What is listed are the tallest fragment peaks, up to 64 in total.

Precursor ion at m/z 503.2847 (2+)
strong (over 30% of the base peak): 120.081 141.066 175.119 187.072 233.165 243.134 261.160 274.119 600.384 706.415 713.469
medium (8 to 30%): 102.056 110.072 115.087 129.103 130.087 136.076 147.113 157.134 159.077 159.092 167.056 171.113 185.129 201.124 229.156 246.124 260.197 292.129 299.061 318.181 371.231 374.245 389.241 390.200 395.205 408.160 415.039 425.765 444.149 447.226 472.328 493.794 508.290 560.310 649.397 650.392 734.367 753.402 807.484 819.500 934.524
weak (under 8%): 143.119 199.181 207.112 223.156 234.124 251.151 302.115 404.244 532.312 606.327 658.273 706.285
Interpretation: ADLGFLELK [secure, 99%]
Formula: C47H76N10O14
Explained intensity: 35%
Cleavages seen: 7 of 8
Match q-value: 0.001
From protein: Sortilin (SORT1, A0A8V0ZV62)
Species: Gallus gallus
Peak annotations:
706.415	y6
120.081	immonium F
187.072	b2
260.197	y2
159.077	a2
819.500	y7
130.087	y1-NH3
147.113	y1
129.103	y1-H2O
649.397	y5
390.200	internal-FLE
447.226	internal-GFLE
318.181	internal-LGF
389.241	y3
371.231	y3-H2O
934.524	y8
102.056	immonium E

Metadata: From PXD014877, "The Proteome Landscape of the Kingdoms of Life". Sample details: organism: Gallus gallus; fraction: high-pH fraction 7. The protease here was trypsin. Instrument = Q Exactive; fragmentation = HCD.